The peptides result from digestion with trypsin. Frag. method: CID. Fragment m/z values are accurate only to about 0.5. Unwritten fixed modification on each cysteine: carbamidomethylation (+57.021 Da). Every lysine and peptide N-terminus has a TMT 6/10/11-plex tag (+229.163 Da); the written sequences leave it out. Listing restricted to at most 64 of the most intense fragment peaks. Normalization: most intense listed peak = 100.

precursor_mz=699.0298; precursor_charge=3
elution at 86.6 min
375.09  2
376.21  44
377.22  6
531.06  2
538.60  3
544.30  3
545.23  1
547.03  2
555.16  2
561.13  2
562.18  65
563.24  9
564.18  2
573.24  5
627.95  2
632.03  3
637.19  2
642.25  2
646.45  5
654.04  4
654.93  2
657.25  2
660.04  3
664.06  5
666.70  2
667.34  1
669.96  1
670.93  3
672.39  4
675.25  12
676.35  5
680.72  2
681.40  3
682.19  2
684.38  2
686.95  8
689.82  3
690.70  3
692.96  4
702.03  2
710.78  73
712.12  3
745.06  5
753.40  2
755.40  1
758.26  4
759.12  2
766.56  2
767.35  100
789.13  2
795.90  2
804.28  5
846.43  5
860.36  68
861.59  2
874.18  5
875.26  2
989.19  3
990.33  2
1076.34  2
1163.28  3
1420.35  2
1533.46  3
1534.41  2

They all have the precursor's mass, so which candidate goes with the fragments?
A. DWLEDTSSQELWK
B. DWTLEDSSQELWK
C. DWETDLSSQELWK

DWTLEDSSQELWK (B).

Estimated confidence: 99%
Annotation: 376.21 y1; 562.18 y2; 675.25 y3; 804.28 y4; 632.03 b3; 745.06 b4; 874.18 b5; 989.19 b6; 1076.34 b7; 538.60 b7^2; 1163.28 b8; 1420.35 b10; 710.78 b10^2; 1533.46 b11; 767.35 b11^2; 860.36 b12^2; 573.24 b8-18^2; 758.26 b11-18^2; 692.96 p-18^3; 377.22 y1 M+1; 563.24 y2 M+1; 676.35 y3 M+1; 875.26 b5 M+1; 990.33 b6 M+1; 1534.41 b11 M+1